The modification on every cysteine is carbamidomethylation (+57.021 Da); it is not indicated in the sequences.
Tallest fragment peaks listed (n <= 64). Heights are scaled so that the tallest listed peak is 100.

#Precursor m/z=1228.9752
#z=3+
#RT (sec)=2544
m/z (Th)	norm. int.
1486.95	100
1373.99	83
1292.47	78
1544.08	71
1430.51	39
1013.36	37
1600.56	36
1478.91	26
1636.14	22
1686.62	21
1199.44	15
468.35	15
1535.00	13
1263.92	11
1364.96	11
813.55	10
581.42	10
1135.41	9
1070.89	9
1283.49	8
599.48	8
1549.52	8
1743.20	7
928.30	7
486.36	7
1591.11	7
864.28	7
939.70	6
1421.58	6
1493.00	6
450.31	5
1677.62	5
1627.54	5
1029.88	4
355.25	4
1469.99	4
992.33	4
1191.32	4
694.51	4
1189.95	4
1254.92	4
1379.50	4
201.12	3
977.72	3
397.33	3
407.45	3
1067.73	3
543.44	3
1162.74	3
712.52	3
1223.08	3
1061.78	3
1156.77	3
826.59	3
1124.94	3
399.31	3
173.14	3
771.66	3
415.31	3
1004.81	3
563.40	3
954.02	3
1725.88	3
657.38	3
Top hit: SILTALINLYGEQEDAVKGEAIAEEVDRNPGTIR (0.99)
Modifications: none | Elemental formula: C159H262N44O56 | Monoisotopic mass: 3683.9006 Da | Mass error: +0.9 ppm | Cleavages seen: 21 of 33 | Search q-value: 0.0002 | Order not fixed by the main ion series: S1-I2, V17-K18, G19-A21, I22-V26, P30-R34
What each peak is:
y27^2	1486.95
y25^2	1373.99
y24^2	1292.47
y28^2	1544.08
y26^2	1430.51
y19^2	1013.36
y29^2	1600.56
y30^2	1636.14
y31^2	1686.62
y22^2	1199.44
b5-H2O	468.35
y28-H2O^2	1535.00
y23^2	1263.92
y25-H2O^2	1364.96
y7	813.55
b6-H2O	581.42
y21^2	1135.41
y20^2	1070.89
y24-H2O^2	1283.49
b6	599.48
y32^2	1743.20
b5	486.36
y16^2	864.28
b9	939.70
y13	1469.99
b7-H2O	694.51
b26^2	1379.50
b2	201.12
y18^2	977.72
b4-H2O	397.33
y7^2	407.45
y5	543.44
b7	712.52
b8	826.59
a2	173.14
b4	415.31
y26^3	954.02
y6	657.38

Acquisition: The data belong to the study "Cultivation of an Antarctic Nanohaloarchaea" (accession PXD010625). The sample: run type: fraction series; organism: Candidatus Nanohaloarchaeum antarcticus with Halorubrum lacusprofundi (enrichment co-culture); material: cells (whole cell protein extract); extract: SDS-PAGE gel slice, in-gel trypsin digest; fraction: gel slice below 52 kDa. Protease used: trypsin. Mass spectrometer used: Orbitrap Fusion Lumos. Fragment masses are of low resolution, good to about 0.5 m/z.